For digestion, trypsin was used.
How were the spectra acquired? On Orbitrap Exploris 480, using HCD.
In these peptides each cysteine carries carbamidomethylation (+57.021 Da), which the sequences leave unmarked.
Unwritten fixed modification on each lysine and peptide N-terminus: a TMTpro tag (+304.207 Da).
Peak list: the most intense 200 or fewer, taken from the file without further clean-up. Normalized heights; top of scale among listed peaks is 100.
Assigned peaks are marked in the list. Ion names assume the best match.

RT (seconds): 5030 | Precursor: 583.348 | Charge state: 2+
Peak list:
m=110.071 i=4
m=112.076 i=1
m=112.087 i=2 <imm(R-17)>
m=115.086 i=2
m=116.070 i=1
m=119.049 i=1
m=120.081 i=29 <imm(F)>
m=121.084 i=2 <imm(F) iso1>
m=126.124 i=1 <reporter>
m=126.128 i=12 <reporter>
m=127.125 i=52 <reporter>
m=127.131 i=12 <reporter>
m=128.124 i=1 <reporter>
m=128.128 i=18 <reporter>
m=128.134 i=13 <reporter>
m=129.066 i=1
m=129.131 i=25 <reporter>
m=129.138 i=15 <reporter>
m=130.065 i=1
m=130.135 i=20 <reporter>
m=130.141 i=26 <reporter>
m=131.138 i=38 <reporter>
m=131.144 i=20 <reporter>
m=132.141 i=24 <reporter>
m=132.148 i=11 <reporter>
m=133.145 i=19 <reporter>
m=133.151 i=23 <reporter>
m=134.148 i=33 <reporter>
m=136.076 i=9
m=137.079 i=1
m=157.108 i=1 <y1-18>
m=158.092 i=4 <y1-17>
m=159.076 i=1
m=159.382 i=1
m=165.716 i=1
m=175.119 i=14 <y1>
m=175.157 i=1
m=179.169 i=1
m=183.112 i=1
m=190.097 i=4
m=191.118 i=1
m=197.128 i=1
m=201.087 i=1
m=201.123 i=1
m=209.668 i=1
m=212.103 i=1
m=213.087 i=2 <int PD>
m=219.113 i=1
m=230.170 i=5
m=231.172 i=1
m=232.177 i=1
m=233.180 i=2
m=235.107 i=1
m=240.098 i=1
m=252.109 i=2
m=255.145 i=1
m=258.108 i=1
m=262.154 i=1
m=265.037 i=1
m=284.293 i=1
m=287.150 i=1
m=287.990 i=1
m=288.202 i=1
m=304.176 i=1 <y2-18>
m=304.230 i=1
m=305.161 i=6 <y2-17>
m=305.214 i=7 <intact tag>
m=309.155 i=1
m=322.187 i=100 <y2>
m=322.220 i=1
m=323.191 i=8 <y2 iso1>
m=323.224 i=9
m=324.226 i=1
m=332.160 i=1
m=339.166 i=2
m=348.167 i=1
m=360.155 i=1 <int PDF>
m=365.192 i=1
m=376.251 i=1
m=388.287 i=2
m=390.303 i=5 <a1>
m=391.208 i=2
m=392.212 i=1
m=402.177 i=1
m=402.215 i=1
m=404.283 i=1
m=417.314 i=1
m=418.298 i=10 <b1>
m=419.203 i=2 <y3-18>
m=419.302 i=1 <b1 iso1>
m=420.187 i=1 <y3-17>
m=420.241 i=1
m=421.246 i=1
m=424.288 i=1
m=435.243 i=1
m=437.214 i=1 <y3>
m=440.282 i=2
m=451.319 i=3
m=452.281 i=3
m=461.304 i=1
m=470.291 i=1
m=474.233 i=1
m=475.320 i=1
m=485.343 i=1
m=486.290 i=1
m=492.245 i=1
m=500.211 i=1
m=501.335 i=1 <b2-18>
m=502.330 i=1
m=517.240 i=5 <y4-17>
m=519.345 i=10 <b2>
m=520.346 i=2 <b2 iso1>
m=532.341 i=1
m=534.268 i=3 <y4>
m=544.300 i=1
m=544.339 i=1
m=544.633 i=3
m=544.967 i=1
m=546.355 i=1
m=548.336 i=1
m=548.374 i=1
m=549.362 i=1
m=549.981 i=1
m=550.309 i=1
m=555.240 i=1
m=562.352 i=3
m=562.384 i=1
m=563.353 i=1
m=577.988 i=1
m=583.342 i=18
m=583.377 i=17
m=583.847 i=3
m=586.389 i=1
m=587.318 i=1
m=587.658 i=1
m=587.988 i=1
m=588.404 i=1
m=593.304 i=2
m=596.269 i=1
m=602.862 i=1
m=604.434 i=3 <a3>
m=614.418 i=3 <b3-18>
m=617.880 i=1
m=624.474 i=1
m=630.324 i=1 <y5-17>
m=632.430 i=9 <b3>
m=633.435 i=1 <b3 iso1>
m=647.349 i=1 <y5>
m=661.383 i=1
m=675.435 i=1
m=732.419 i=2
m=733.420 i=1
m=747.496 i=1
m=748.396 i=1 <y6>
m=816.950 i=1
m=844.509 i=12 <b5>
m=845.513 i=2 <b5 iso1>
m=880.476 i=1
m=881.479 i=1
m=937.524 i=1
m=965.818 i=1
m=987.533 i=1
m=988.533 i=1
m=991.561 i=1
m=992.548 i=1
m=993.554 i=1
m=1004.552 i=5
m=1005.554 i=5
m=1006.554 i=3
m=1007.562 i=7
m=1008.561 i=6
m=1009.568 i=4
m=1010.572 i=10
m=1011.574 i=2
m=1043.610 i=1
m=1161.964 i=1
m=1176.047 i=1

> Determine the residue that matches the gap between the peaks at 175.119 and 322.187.
The distance between the peaks is 147.068, which fits the residue mass of phenylalanine (F), 147.068.

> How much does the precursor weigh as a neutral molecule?
That works out to 1164.681 Da: (m/z − 1.00728) × 2.

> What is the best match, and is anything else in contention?
ITLPDFR
Assignment confidence: 99%

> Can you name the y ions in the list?
y1, y2, y3, y4, y5 and y6.